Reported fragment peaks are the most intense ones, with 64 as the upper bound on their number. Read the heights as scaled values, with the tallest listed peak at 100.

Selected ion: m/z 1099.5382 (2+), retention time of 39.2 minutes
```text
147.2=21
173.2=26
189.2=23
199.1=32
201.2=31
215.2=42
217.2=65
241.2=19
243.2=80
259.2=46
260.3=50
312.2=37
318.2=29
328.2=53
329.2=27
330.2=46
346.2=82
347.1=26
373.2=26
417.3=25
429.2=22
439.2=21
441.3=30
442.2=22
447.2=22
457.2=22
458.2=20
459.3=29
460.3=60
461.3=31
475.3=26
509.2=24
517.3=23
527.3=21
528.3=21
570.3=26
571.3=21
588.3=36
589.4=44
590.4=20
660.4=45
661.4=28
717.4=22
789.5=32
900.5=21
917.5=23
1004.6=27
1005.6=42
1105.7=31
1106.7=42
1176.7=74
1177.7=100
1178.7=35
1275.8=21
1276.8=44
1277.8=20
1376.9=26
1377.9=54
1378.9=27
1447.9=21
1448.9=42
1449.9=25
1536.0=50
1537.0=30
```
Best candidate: LESEEYATVATSQEAESILK
Match confidence: 0.99
Modifications: none | Theoretical neutral mass: 2197.0638 Da | Precursor mass error: -0.9 ppm | Explained intensity: 39% | Backbone bonds with an ion: 18 of 19 | Order not shown by the fragments: L1-E2
Identified fragments:
```text
147.2=21 <y1>
173.2=26 <unknown>
189.2=23 <unknown>
199.1=32 <unknown>
201.2=31 <unknown>
215.2=42 <a2>
217.2=65 <unknown>
241.2=19 <unknown>
243.2=80 <b2>
259.2=46 <unknown>
260.3=50 <y2>
312.2=37 <b3-H2O>
318.2=29 <unknown>
328.2=53 <unknown>
329.2=27 <unknown>
330.2=46 <b3>
346.2=82 <unknown>
347.1=26 <unknown>
373.2=26 <y3>
417.3=25 <unknown>
429.2=22 <unknown>
439.2=21 <unknown>
441.3=30 <b4-H2O>
442.2=22 <unknown>
447.2=22 <unknown>
457.2=22 <unknown>
458.2=20 <unknown>
459.3=29 <b4>
460.3=60 <y4>
461.3=31 <unknown>
475.3=26 <unknown>
509.2=24 <unknown>
517.3=23 <unknown>
527.3=21 <unknown>
528.3=21 <unknown>
570.3=26 <b5-H2O>
571.3=21 <unknown>
588.3=36 <b5>
589.4=44 <y5>
590.4=20 <y5+i>
660.4=45 <y6>
661.4=28 <unknown>
717.4=22 <unknown>
789.5=32 <y7>
900.5=21 <y8-NH3>
917.5=23 <y8>
1004.6=27 <y9>
1005.6=42 <unknown>
1105.7=31 <y10>
1106.7=42 <unknown>
1176.7=74 <y11>
1177.7=100 <unknown>
1178.7=35 <unknown>
1275.8=21 <y12>
1276.8=44 <unknown>
1277.8=20 <unknown>
1376.9=26 <y13>
1377.9=54 <unknown>
1378.9=27 <unknown>
1447.9=21 <y14>
1448.9=42 <unknown>
1449.9=25 <unknown>
1536.0=50 <unknown>
1537.0=30 <unknown>
```

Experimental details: The material is from Apis mellifera. Hemolymph hemocytes pelleted, washed with EDTA-DPBS or EDTA-ABC, cell-surface shaving with trypsin 1 h at 37°C, supernatant further digested 16 h, Omix tip cleanup; nano LC (uPAC column) on Orbitrap Exploris 240, 60 min DDA shotgun. Sample details: material: hemocytes; extract: cell-surface tryptic shaving peptides. Proteins were digested with trypsin. Fragmentation was carried out by HCD, with Orbitrap Exploris 240 as the instrument. Fragment m/z values are accurate only to about 0.5.